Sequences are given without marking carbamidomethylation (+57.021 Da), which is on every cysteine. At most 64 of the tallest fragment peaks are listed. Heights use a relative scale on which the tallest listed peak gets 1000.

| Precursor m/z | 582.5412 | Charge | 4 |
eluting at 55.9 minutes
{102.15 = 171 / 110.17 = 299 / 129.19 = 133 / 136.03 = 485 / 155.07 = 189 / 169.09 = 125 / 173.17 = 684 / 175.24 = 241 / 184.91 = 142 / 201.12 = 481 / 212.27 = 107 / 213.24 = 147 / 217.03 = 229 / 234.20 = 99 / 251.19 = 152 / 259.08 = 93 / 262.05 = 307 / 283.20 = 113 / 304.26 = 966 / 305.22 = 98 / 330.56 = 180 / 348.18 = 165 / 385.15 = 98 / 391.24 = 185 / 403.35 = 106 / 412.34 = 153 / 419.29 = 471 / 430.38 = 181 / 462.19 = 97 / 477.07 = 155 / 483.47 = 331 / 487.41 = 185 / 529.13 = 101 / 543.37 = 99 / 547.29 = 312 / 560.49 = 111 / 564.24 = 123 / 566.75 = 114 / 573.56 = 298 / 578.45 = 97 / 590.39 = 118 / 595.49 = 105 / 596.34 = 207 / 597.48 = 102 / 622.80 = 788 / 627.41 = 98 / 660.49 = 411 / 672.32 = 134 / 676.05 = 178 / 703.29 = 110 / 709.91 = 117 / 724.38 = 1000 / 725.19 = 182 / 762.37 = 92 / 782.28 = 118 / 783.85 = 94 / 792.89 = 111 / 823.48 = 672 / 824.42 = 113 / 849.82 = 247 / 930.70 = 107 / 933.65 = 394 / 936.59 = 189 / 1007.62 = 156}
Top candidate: AEM[Oxidation]NPALHPGQSAAIYLKDER
Assignment confidence: very strong
Mods: oxidation on M3
Molecular formula: C100H159N29O33S
Calculated monoisotopic mass: 2326.1376 Da
Explained intensity: 62%
Backbone bonds with an ion: 15 of 20
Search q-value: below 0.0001
Order not shown by the fragments: A1-E2, P5-A6, G10-A13
Fragment ions: 110.17: imm. H; 136.03: imm. Y; 173.17: a2; 175.24: y1; 201.12: b2; 304.26: y2; 348.18: b3; 412.34: y6++; 419.29: y3; 462.19: b4; 483.47: y13+++; 547.29: y4; 578.45: p-H2O++++; 622.80: y17+++; 660.49: y5; 676.05: y12++; 724.38: y13++; 792.89: y14++; 823.48: y6; 824.42: y6 M+1; 849.82: y15++; 933.65: y17++; 936.59: y7; 1007.62: y8

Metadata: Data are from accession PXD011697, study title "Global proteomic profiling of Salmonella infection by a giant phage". Sample details: organism: Salmonella enterica serovar Typhimurium; material: cells; medium: M9CA medium with glucose. Proteolysis: trypsin. Data acquired on Orbitrap Fusion Lumos. Expect fragment mass errors of up to 0.5 m/z.